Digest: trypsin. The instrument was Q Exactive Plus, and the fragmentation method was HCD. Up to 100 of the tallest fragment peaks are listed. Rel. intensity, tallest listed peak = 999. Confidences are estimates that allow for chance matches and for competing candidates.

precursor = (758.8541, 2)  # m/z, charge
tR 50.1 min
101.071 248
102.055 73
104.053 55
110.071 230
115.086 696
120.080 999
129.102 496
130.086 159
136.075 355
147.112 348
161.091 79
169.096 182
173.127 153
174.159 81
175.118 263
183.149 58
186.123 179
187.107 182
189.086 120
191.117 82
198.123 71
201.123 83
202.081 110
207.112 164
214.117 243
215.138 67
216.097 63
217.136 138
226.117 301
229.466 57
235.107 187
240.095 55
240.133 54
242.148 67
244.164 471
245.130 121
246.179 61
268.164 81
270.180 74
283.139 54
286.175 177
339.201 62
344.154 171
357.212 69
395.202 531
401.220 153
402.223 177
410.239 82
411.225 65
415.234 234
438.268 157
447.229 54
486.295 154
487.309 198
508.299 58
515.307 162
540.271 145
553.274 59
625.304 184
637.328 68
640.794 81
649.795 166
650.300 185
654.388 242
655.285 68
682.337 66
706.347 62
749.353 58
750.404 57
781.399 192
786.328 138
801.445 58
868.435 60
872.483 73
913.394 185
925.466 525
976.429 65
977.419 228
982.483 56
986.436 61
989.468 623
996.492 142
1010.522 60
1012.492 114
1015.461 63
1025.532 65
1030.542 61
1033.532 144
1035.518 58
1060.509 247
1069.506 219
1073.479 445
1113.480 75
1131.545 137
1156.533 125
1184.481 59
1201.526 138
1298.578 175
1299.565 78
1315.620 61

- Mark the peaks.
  [(147.112, "y1+ +K"), (411.225, "y3+ +TY"), (540.271, "y4+ +E"), (655.285, "y5+ +D"), (786.328, "y6+ +M"), (986.436, "y8+ +TV"), (1073.479, "y9+ +S"), (1201.526, "y10+ +Q"), (1298.578, "y11+ +P"), (649.795, "y11++"), (977.419, "b9+"), (129.102, "y1-H2O+"), (130.086, "y1-NH3+"), (1184.481, "y10-NH3+"), (640.794, "y11-H2O++"), (191.117, "a2+"), (101.071, "imm Q"), (102.055, "imm E"), (104.053, "imm M"), (120.080, "imm F"), (136.075, "imm Y"), (650.300, "y11++ 13C")]

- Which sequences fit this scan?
  FAPQSTVMDETYK (very strong)